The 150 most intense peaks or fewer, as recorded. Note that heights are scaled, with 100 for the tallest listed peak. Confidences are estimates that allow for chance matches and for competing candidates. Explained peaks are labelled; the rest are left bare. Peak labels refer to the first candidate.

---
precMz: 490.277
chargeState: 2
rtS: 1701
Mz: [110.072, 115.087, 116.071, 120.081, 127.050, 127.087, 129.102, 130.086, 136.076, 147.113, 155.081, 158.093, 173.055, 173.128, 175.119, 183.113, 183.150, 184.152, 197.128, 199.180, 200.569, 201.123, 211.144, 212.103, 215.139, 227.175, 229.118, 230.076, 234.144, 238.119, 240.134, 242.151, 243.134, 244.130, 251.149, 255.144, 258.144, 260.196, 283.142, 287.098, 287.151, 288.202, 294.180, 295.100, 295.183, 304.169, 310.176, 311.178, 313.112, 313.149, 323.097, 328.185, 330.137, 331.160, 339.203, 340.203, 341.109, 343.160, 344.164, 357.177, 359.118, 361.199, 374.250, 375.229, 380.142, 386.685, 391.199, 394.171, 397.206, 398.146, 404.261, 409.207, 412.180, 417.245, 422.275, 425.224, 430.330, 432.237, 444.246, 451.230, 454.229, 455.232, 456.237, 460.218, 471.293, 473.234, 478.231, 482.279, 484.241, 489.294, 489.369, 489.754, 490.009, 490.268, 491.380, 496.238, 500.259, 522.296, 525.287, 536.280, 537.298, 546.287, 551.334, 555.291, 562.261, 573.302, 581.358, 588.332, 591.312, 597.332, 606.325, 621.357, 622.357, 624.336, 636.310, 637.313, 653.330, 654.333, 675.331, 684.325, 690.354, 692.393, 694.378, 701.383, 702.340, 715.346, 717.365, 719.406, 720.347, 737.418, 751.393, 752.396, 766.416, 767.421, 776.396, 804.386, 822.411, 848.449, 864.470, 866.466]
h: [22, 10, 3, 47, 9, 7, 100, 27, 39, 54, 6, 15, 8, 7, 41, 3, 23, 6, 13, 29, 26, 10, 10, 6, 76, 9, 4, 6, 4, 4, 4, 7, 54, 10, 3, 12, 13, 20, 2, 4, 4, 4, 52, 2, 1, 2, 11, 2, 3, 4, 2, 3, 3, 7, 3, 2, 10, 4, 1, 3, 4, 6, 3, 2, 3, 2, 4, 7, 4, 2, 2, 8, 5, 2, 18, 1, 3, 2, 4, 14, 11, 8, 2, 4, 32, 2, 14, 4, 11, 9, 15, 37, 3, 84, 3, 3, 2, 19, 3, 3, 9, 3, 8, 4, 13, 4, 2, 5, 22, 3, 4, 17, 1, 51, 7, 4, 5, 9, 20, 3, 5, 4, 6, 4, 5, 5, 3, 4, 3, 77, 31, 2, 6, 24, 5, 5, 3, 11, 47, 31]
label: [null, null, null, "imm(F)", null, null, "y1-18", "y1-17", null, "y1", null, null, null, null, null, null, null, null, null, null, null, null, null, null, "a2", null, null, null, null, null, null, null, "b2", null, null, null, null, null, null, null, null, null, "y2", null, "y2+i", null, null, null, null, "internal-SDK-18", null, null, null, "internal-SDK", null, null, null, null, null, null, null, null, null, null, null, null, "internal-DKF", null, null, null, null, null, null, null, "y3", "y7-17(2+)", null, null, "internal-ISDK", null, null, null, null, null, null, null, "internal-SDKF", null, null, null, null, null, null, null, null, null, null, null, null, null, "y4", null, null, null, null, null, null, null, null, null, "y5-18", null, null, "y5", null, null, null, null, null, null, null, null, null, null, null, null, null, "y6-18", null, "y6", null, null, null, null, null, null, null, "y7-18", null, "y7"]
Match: LEISDKFK [0.99]
PTMs: none
Calculated monoisotopic mass: 978.5386 Da
Explained intensity: 38%
Protein: Annexin (LOC409533, A0A7M7TFN0)
Organism: Apis mellifera
Order taken from the database: none

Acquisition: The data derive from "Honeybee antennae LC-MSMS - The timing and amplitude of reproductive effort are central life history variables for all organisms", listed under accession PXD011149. Sample source (organism): Apis mellifera. The protease here was trypsin. Which instrument? Q Exactive.